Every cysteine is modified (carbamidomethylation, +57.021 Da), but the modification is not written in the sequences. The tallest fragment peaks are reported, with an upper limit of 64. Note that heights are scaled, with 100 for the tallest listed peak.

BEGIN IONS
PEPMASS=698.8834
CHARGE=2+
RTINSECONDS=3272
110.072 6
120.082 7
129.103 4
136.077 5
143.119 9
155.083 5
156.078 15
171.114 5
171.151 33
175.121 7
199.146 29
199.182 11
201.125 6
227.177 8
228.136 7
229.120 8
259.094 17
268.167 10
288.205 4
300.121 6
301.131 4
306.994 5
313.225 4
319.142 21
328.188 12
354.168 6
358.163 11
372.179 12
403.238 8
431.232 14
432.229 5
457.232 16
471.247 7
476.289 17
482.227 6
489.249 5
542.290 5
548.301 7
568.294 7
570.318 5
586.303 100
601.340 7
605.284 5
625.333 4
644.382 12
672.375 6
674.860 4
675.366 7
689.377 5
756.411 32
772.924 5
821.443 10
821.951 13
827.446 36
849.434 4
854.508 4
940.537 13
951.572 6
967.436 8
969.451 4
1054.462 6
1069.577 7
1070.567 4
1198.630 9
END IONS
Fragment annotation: y1 +H at 156.078, y2 +Y at 319.142, y3 +L at 432.229, y4 +G at 489.249, y5 +P at 586.303, y7 +GL at 756.411, y8 +A at 827.446, y9 +L at 940.537, y10 +E at 1069.577, y11 +E at 1198.630, b2 +VV at 199.146, b3 +E at 328.188, b4 +E at 457.232, b5 +L at 570.318, y2-H2O at 301.131, a2 at 171.151, int. GL-CO at 143.119, int. PG at 155.083, int. GL at 171.114, int. VE-CO at 201.125, int. VE at 229.120, int. EE at 259.094, int. GLP at 268.167, int. EEL-H2O at 354.168, int. VEE at 358.163, int. EEL at 372.179, int. PGLY at 431.232, int. VEEL at 471.247, immonium H at 110.072, immonium Y at 136.077
Suggested sequence: VVEELAGLPGLYH (99%)
Modifications: none
Calculated mass: 1395.7398 Da
Intensity explained: 67%
Bonds covered: 10 of 12
Protein's organism: Homo sapiens
Measured neutral mass: 1395.752 Da

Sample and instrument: organism=Homo sapiens. Fragmentation | HCD.